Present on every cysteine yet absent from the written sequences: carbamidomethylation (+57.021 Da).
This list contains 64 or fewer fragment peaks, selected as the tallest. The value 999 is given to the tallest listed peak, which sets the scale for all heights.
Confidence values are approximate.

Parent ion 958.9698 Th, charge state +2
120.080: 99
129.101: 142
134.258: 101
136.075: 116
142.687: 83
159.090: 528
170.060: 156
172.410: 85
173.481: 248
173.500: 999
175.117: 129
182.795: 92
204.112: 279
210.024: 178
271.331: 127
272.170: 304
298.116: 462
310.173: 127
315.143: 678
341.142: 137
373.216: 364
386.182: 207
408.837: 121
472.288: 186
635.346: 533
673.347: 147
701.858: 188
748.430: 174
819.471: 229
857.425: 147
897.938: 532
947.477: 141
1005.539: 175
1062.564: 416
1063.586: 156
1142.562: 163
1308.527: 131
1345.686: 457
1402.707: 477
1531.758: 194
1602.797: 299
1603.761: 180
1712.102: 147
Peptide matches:
* WQAEGPGEGWAIYVTPR, very strong, 99%
Modifications: none
Chemical formula: C89H125N23O25
Calculated mass: 1915.9217 Da
Precursor error: +1.7 ppm
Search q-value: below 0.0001
Neutral mass: 1915.925 Da
Residues whose order the peaks leave open: W1-Q2, P6-E8
What each peak is:
120.080: 99 "?"
129.101: 142 "?"
134.258: 101 "?"
136.075: 116 "Y immonium"
142.687: 83 "?"
159.090: 528 "W immonium"
170.060: 156 "?"
172.410: 85 "?"
173.481: 248 "?"
173.500: 999 "?"
175.117: 129 "y1"
182.795: 92 "?"
204.112: 279 "?"
210.024: 178 "?"
271.331: 127 "?"
272.170: 304 "y2"
298.116: 462 "b2-17"
310.173: 127 "?"
315.143: 678 "b2"
341.142: 137 "internal EGPG"
373.216: 364 "y3"
386.182: 207 "b3"
408.837: 121 "?"
472.288: 186 "y4"
635.346: 533 "y5"
673.347: 147 "y12^2"
701.858: 188 "y13^2"
748.430: 174 "y6"
819.471: 229 "y7"
857.425: 147 "y16-17^2"
897.938: 532 "?"
947.477: 141 "?"
1005.539: 175 "y8"
1062.564: 416 "y9"
1063.586: 156 "?"
1142.562: 163 "?"
1308.527: 131 "?"
1345.686: 457 "y12"
1402.707: 477 "y13"
1531.758: 194 "y14"
1602.797: 299 "y15"
1603.761: 180 "?"
1712.102: 147 "?"

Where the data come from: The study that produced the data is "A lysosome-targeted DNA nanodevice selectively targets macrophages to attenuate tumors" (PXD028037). The origin of the sample is Mus musculus. Peptides were produced with trypsin as the protease. The measurements used Orbitrap Fusion Lumos as the mass spectrometer and HCD for fragmentation.